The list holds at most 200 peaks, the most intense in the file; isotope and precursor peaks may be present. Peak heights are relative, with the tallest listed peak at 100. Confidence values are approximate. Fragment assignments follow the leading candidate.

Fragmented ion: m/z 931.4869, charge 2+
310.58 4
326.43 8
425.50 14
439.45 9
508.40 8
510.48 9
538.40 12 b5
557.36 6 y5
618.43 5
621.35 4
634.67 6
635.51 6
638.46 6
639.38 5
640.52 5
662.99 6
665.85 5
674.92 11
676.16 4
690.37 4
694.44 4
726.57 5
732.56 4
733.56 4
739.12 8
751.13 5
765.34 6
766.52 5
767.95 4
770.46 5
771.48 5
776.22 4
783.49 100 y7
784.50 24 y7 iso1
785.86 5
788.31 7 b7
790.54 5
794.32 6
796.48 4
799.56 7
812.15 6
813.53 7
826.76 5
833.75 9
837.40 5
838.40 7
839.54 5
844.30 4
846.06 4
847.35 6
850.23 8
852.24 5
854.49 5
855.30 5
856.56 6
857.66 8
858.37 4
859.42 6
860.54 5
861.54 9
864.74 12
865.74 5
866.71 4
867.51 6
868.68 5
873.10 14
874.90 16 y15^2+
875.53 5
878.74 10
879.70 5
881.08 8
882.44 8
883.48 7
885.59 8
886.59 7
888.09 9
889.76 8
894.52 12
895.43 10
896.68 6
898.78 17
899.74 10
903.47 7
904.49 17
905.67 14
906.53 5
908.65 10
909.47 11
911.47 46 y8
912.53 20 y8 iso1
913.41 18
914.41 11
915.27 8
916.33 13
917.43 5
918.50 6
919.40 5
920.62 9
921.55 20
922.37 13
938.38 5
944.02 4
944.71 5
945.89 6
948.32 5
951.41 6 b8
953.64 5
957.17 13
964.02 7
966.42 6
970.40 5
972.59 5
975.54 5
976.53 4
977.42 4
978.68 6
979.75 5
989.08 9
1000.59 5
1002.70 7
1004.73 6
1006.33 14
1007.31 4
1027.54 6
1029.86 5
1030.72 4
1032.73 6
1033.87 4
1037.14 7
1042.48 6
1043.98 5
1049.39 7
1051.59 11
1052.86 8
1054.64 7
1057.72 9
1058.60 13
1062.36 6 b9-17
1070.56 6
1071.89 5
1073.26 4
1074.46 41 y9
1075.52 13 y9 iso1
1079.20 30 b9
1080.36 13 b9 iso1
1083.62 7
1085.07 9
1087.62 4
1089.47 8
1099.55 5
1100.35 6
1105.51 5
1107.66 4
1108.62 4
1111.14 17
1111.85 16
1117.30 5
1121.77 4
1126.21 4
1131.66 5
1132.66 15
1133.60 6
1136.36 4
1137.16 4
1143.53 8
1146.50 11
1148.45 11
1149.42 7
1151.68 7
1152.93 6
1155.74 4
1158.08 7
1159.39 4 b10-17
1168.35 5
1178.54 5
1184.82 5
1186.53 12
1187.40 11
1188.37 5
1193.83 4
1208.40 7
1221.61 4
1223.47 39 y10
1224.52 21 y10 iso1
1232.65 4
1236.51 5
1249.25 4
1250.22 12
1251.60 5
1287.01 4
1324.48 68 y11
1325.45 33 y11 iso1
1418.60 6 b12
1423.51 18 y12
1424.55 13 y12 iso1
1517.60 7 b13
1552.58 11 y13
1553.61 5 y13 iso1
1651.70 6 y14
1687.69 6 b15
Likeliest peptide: IPVEVTC[Methylthio]YQPEIVGIR - 90%
PTMs: methylthio (MMTS) blocking on C7; Error: +6.2 ppm; Backbone bonds with an ion: 13 of 15; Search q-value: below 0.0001; Order not shown by the fragments: P10-E11, G14-I15

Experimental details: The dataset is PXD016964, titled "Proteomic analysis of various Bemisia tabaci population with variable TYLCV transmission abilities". Organism(s): Bemisia tabaci. Sample conditions: material: whole adult insects; medium: cotton seedlings. The digest was prepared with trypsin. Source instrument: LTQ Orbitrap Velos. Low-resolution MS/MS; allow 0.5 m/z on fragment masses.